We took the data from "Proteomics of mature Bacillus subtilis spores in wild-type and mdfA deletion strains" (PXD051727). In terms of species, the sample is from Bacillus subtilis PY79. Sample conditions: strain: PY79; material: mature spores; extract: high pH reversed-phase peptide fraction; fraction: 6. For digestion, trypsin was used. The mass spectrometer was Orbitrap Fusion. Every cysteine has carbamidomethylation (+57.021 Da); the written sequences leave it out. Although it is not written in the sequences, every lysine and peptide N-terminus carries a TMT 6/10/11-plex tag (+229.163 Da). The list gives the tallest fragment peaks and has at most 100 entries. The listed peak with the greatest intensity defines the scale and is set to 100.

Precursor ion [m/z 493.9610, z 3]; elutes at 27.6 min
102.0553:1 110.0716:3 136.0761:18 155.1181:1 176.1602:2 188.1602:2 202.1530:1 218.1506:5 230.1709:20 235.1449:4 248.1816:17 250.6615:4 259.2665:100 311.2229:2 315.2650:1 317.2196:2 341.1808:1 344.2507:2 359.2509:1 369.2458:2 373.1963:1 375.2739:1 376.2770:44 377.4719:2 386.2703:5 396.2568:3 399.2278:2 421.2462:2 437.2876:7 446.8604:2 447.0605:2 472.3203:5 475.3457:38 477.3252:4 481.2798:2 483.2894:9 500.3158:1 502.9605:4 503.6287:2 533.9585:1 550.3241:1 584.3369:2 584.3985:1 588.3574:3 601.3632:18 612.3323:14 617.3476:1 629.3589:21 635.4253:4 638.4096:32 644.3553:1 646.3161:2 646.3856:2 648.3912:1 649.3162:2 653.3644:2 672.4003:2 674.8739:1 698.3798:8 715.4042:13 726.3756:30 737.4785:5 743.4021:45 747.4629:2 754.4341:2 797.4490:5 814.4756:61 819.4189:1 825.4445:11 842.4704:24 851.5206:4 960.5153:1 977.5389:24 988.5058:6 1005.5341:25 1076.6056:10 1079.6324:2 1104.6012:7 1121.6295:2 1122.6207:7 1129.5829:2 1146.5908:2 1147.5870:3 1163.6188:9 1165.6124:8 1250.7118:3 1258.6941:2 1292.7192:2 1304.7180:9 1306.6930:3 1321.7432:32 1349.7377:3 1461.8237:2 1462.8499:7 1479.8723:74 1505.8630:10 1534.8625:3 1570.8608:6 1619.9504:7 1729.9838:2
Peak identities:
* 376.2770 = y1 +K
* 475.3457 = y2 +V
* 638.4096 = y3 +Y
* 737.4785 = y4 +V
* 369.2458 = y4++
* 851.5206 = y5 +N
* 386.2703 = b1 +R
* 500.3158 = b2 +N
* 250.6615 = b2++
* 629.3589 = b3 +E
* 743.4021 = b4 +N
* 842.4704 = b5 +V
* 1005.5341 = b6 +Y
* 1104.6012 = b7 +V
* 359.2509 = y1-NH3
* 1076.6056 = y7-H2O
* 483.2894 = b2-NH3
* 612.3323 = b3-NH3
* 726.3756 = b4-NH3
* 825.4445 = b5-NH3
* 988.5058 = b6-NH3
* 472.3203 = a2
* 601.3632 = a3
* 715.4042 = a4
* 814.4756 = a5
* 977.5389 = a6
* 1479.8723 = p
* 102.0553 = Imm-E
* 136.0761 = Imm-Y
* 230.1709 = whole tag
Rank 1: RNENVYVK (prob. 99%)
Modified residues: only the fixed ones
Share of listed intensity explained: 62%
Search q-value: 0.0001
From protein: Laccase (cotA, P07788)
Residues: 64-71
Organism: Bacillus subtilis
Residues whose order the peaks leave open: none